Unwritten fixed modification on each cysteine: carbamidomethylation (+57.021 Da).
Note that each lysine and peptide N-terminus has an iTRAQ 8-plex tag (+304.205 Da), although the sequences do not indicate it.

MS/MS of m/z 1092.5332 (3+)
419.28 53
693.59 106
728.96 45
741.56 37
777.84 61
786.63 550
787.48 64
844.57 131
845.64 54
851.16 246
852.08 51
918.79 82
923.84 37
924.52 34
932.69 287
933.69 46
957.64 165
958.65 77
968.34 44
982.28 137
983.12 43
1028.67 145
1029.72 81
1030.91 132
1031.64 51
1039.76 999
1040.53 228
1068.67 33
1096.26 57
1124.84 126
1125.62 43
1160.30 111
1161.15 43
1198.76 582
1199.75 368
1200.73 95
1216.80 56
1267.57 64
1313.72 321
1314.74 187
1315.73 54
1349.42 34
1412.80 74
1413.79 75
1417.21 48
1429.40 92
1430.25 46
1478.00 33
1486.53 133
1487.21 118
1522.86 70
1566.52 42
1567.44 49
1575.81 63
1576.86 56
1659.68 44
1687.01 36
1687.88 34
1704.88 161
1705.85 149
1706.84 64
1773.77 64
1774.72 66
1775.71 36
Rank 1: NCGSFTREEADEYVDIGALN[Ammonia-loss]GVFVLGR
Confidence: 65%
Other possibilities: n/a
Measured neutral mass: 3274.578 Da
Identified fragments: b1 = 419.28 | b9++ = 693.59 | b10++ = 728.96 | b11++ = 786.63 | y8 = 844.57 | y8 13C = 845.64 | b12++ = 851.16 | b13++ = 932.69 | y9 = 957.64 | y9 13C = 958.65 | b14++ = 982.28 | y10 = 1028.67 | y10 13C = 1029.72 | b15-H2O++ or b15-NH3++ = 1030.91 | b15++ = 1039.76 | y11-NH3 = 1068.67 | b16++ = 1096.26 | b17++ = 1124.84 | b18++ = 1160.30 | y12 = 1198.76 | y12 13C = 1199.75 | b19++ = 1216.80 | y13 = 1313.72 | y13 13C = 1314.74 | y25++ = 1349.42 | y14 = 1412.80 | y14 13C = 1413.79 | y26++ = 1429.40 | b25++ = 1522.86 | y15 = 1575.81 | y15 13C = 1576.86 | y16-H2O = 1687.01 | y16-H2O 13C = 1687.88 | y16 = 1704.88 | y16 13C = 1705.85

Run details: Sampled organism(s): Rattus rattus. Protein digestion was performed with trypsin. Mass spectrometer LTQ Orbitrap Velos, fragmentation CID. Fragment masses are of low resolution, good to about 0.5 m/z.